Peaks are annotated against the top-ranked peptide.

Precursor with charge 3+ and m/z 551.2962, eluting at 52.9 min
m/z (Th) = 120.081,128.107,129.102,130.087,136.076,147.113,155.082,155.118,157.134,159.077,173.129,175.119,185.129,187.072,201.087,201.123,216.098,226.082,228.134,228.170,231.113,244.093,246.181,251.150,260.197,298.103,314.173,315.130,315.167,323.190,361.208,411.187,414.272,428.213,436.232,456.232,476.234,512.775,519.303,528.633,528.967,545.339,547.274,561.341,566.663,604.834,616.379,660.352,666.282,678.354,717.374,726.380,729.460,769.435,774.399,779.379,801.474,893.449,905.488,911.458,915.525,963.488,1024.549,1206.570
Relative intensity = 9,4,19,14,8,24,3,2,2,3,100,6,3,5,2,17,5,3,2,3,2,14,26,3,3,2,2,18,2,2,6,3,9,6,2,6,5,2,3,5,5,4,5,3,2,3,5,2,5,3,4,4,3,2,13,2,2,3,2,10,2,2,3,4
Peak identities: 173.129 [a2], 246.181 [y2], 147.113 [y1], 129.102 [y1-H2O], 315.130 [int. NEA], 201.123 [b2], 244.093 [int. NE], 130.087 [y1-NH3], 774.399 [y8], 911.458 [y9], 456.232 [y9^2], 361.208 [y3], 428.213 [int. LNEA], 187.072 [int. AN(deam)], 476.234 [y4], 216.098 [int. NE-CO], 547.274 [y5], 726.380 [y14^2], 717.374 [y7], 159.077 [int. AN(deam)-CO], 604.834 [y12^2], 1024.549 [y10], 185.129 [int. AL], 226.082 [int. NE-H2O], 251.150 [int. LH], 893.449 [y9-H2O], 228.170 [y2-H2O], 314.173 [int. EAL], 157.134 [int. AL-CO], 201.087 [int. EA], 660.352 [y6], 228.134 [int. LN], 315.167 [b3], 512.775 [y10^2]
Best match: SLNEALLHGGIAN(deam)DVK
Estimated confidence: confident
Also possible: none close
PTMs: deamidation on N13
Chemical formula: C71H118N20O25
Theoretical neutral mass: 1650.8577 Da
Bond coverage: 13 of 15
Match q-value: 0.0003
Source protein: CTP synthase (pyrG, Q1DDB7)
Species: Myxococcus xanthus
Measured neutral mass: 1650.867 Da

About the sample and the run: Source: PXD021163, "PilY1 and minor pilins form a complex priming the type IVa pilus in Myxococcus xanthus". The material is from Myxococcus xanthus DK 1622. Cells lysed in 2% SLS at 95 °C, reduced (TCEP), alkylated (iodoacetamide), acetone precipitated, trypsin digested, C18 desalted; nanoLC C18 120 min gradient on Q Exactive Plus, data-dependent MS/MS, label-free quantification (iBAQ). The sample: strain: DK1622 derivative. Digestion protease: trypsin.